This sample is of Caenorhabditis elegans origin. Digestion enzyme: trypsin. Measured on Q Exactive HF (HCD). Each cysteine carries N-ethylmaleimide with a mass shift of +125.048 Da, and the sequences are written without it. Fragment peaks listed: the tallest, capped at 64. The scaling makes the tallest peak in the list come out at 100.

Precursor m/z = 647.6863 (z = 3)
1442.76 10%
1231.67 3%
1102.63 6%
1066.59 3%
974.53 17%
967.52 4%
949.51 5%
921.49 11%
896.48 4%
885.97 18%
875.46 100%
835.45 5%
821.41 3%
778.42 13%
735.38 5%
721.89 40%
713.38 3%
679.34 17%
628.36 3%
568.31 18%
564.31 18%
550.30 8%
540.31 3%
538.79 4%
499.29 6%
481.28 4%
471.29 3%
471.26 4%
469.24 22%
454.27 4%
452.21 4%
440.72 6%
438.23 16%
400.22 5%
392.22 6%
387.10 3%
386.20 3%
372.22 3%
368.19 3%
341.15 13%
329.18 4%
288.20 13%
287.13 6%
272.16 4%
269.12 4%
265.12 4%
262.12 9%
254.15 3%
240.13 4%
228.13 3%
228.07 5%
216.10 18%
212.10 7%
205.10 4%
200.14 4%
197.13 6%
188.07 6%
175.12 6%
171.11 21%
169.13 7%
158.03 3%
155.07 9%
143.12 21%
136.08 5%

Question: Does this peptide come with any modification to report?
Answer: No reportable modification.

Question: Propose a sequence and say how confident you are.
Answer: VATNLPNEKVPVDFEIR 99%

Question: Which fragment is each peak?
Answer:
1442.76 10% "y12"
1231.67 3% "y10"
1102.63 6% "y9"
1066.59 3% "b10"
974.53 17% "y8"
967.52 4% "b9"
949.51 5% "b9-H2O"
921.49 11% "y16²⁺"
896.48 4% "unassigned"
885.97 18% "y15²⁺"
875.46 100% "y7"
835.45 5% "y14²⁺"
821.41 3% "b8-H2O"
778.42 13% "unassigned"
735.38 5% "unassigned"
721.89 40% "y12²⁺"
713.38 3% "y12-NH3²⁺"
679.34 17% "y5"
628.36 3% "unassigned"
568.31 18% "int. PNEKV"
564.31 18% "y4"
550.30 8% "unassigned"
540.31 3% "unassigned"
538.79 4% "unassigned"
499.29 6% "b5"
481.28 4% "b5-H2O"
471.29 3% "a5"
471.26 4% "int. NEKV"
469.24 22% "int. PNEK"
454.27 4% "int. EKVP"
452.21 4% "unassigned"
440.72 6% "unassigned"
438.23 16% "y7²⁺"
400.22 5% "y3-NH3"
392.22 6% "unassigned"
387.10 3% "unassigned"
386.20 3% "b4"
372.22 3% "unassigned"
368.19 3% "b4-H2O"
341.15 13% "int. PNE"
329.18 4% "int. TNL"
288.20 13% "y2"
287.13 6% "int. ATN"
272.16 4% "b3"
269.12 4% "int. ATN-H2O"
265.12 4% "unassigned"
262.12 9% "unassigned"
254.15 3% "b3-H2O"
240.13 4% "unassigned"
228.13 3% "int. NL"
228.07 5% "unassigned"
216.10 18% "int. TN"
212.10 7% "int. PN"
205.10 4% "unassigned"
200.14 4% "int. NL-CO"
197.13 6% "int. VP"
188.07 6% "unassigned"
175.12 6% "y1"
171.11 21% "b2"
169.13 7% "int. VP-CO"
158.03 3% "unassigned"
155.07 9% "unassigned"
143.12 21% "a2"
136.08 5% "unassigned"

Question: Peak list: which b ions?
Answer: b2, b3, b4, b5, b9 and b10.

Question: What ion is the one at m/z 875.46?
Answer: m/z 875.46 is labelled y7, which refers to the last 7 residues (PVDFEIR), charge 1+.

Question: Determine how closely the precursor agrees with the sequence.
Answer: Error in ppm: +0.2 (calculated m/z 647.6862).